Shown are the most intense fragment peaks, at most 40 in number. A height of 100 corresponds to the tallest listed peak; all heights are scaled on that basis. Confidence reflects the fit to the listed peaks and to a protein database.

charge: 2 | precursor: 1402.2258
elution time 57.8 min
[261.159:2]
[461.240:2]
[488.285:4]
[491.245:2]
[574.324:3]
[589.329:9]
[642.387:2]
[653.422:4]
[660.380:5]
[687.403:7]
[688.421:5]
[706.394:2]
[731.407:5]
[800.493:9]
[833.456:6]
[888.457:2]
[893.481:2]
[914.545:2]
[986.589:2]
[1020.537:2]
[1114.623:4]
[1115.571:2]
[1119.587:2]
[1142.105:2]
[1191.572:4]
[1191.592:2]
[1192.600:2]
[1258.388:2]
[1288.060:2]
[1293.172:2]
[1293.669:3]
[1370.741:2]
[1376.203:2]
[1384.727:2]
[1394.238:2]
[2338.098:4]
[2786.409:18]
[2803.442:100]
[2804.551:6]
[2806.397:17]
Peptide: FAEILLINAEAANELGNSTTAATNLNK
Posterior probability: 99%
Monoisotopic mass: 2802.4400 Da | Mass error: -1.0 ppm | Matched intensity: 64% | Bonds covered: 15 of 26 | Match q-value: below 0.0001 | Order not fixed by the main ion series: F1-A2, E3-I4, A9-E10, A11-N13, E14-L15, G16-N17, S18-T20, N24-L25, N26-K27
Assigned peaks: 261.159 is y(2), 488.285 is y(4), 589.329 is y(5), 660.380 is y(6), 731.407 is y(7), 1020.537 is y(10), 1191.592 is y(12), 1115.571 is y(22)^2, 1293.172 is y(25)^2, 461.240 is b(4), 574.324 is b(5), 687.403 is b(6), 800.493 is b(7), 914.545 is b(8), 1114.623 is b(10), 1370.741 is b(13), 2803.442 is prec, 1293.669 is y(25)^2 M+1

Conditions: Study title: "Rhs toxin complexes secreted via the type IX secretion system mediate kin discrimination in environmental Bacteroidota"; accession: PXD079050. The biological source of the sample is Chryseobacterium nematophagum. Recorded for this sample: material: culture supernatant (secreted proteins); time: overnight culture; extract: TCA precipitation. Proteolytic enzyme: trypsin. Spectrometer: timsTOF HT.